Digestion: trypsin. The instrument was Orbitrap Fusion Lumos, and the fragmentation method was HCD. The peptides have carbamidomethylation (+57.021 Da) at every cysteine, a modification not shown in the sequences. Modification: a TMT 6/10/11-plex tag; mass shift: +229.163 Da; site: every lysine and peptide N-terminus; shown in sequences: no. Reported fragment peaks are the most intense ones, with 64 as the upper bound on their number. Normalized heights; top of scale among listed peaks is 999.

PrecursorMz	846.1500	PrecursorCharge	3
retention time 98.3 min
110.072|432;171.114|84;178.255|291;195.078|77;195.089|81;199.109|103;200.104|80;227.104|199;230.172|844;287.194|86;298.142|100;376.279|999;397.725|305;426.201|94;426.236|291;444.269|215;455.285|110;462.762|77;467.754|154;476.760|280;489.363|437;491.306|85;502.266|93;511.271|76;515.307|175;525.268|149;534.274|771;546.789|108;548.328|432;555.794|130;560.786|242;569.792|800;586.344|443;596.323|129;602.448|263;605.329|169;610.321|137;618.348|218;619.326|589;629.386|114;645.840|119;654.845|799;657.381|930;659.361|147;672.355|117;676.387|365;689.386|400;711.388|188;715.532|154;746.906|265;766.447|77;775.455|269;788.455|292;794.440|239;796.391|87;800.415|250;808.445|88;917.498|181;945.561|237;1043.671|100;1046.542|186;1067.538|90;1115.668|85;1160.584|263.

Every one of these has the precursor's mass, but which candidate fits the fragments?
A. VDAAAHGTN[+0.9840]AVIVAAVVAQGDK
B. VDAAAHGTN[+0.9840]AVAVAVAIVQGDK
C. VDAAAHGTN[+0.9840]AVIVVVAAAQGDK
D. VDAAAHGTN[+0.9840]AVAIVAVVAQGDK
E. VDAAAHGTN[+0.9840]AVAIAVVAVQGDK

Choice E, VDAAAHGTN[+0.9840]AVAIAVVAVQGDK. Matches among the b and y ions: 17 for A, 18 for B, 16 for C, 20 for D and 22 for E.

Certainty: very strong
Peak assignments: H immonium (110.072), int AV (171.114), int HG (195.089), whole tag (230.172), y1 (376.279), b6^2 (397.725), b7^2 (426.236), b2 (444.269), b8-H2O^2 (467.754), b8^2 (476.760), y2 (491.306), b3 (515.307), b9-H2O^2 (525.268), b9^2 (534.274), y3 (548.328), b10-H2O^2 (560.786), b10^2 (569.792), b4 (586.344), b11-H2O^2 (610.321), b11^2 (619.326), a5 (629.386), b12-H2O^2 (645.840), b12^2 (654.845), b5 (657.381), y4-NH3 (659.361), y4 (676.387), b13^2 (711.388), b14^2 (746.906), a6 (766.447), y5 (775.455), b6 (794.440), y7 (945.561), b9 (1067.538), y9 (1115.668)